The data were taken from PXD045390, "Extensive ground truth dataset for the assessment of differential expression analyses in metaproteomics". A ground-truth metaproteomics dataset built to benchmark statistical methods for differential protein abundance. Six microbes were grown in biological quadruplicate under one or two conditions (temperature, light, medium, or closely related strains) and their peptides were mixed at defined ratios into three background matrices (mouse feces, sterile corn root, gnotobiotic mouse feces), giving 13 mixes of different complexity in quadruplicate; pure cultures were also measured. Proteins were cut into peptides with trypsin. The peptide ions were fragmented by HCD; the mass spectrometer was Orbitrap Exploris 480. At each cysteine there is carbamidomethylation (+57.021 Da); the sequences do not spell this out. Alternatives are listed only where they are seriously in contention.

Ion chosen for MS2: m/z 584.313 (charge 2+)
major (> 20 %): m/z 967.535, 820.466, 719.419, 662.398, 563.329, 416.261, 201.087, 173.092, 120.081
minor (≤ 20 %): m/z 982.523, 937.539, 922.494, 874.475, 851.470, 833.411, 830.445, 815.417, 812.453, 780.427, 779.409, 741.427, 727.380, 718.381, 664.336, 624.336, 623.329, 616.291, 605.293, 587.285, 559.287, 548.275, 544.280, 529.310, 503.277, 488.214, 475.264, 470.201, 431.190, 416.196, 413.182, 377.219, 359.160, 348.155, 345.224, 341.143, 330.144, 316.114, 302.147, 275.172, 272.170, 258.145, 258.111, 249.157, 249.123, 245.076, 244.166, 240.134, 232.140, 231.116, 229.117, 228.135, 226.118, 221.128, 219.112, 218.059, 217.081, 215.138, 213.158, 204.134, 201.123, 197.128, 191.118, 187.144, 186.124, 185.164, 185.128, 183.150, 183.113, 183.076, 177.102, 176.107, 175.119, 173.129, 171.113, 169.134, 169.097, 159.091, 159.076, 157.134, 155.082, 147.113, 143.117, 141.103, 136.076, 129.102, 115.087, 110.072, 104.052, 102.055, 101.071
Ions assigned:
175.119	y1 +R
232.140	y2 +G
345.224	y3 +I
416.261	y4 +A
563.329	y5 +F
662.398	y6 +V
719.419	y7 +G
820.466	y8 +T
967.535	y9 +F
201.087	b2 +EA
348.155	b3 +F
605.293	b6 +TGV
475.264	y9-H2O(2+)
183.076	b2-H2O
330.144	b3-H2O
431.190	b4-H2O
488.214	b5-H2O
587.285	b6-H2O
102.055	a1
173.092	a2
143.117	int IG-CO
157.134	int AI-CO
159.076	int TG
171.113	int IG
185.128	int AI
191.118	int AF-CO
219.112	int AF
221.128	int FT-CO
240.134	int TGV-H2O
249.123	int FT
258.145	int TGV
120.081	imm. F
Candidate: EAFTGVFAIGR
Estimated confidence: 0.99
Modified residues: none
Cleavages seen: 9 of 10
Neutral mass: 1166.611 Da
Residues whose order the peaks leave open: E1-A2